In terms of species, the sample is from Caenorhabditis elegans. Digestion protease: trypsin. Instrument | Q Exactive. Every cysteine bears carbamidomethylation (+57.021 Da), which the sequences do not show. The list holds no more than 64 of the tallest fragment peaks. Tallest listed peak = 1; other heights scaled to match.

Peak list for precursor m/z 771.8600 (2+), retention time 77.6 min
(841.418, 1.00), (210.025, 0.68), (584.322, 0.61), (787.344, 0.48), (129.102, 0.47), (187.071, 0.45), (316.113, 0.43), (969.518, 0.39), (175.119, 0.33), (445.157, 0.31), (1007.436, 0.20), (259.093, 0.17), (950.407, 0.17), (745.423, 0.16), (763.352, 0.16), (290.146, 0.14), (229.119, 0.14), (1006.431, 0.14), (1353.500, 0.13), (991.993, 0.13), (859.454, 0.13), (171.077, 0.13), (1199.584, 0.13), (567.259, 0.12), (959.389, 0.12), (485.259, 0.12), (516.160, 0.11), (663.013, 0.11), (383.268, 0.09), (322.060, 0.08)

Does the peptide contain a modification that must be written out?
Yes. Modification entry: acetylation on the N-terminus.

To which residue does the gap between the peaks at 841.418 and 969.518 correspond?
A gap of 128.100 fits lysine (K), residue mass 128.095.

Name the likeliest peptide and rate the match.
(+42.01)-SGEEEKAADFYVR
Confidence in the match: 99%

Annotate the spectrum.
* 175.119 = y1
* 584.322 = y4
* 841.418 = y7
* 969.518 = y8
* 485.259 = y8(2+)
* 187.071 = b2
* 316.113 = b3
* 445.157 = b4
* 959.389 = b9
* 763.352 = parent-NH3(2+)
* 259.093 = int EE